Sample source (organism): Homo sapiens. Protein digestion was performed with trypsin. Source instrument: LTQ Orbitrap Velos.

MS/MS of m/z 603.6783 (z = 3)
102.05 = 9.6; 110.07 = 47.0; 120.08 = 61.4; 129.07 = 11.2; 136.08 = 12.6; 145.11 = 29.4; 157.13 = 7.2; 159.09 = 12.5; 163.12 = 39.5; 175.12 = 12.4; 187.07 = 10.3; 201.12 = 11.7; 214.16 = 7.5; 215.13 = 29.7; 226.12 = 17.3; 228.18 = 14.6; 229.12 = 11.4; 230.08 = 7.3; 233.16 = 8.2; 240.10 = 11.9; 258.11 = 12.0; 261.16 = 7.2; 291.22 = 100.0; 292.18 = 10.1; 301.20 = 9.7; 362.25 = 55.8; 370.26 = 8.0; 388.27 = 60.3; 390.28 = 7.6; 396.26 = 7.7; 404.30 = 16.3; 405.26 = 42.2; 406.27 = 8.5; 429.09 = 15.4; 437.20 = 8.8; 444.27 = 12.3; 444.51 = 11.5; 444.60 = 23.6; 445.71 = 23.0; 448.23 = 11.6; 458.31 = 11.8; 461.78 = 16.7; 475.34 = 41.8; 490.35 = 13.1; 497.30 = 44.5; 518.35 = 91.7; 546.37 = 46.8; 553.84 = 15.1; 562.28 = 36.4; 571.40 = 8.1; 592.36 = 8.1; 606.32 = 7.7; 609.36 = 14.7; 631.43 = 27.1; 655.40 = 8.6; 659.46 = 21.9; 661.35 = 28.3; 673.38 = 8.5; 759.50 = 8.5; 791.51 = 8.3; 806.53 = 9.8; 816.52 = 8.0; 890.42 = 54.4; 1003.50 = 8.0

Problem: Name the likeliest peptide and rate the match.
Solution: [iTRAQ4plex]-TAMNVNDLFLAIAK[iTRAQ4plex]
Reliability: almost certain, 99%

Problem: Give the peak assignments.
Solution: 120.08 (F immonium), 145.11 (intact tag), 291.22 (y(1)), 362.25 (y(2)), 448.23 (b(3)), 458.31 (y(3)-NH3), 475.34 (y(3)), 546.37 (y(4)), 562.28 (b(4)), 659.46 (y(5)), 661.35 (b(5)), 806.53 (y(6)), 890.42 (b(7)), 1003.50 (b(8))

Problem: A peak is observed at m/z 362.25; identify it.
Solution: The peak at m/z 362.25 comes from y(2), that is, the last 2 residues (AK), charge 1+.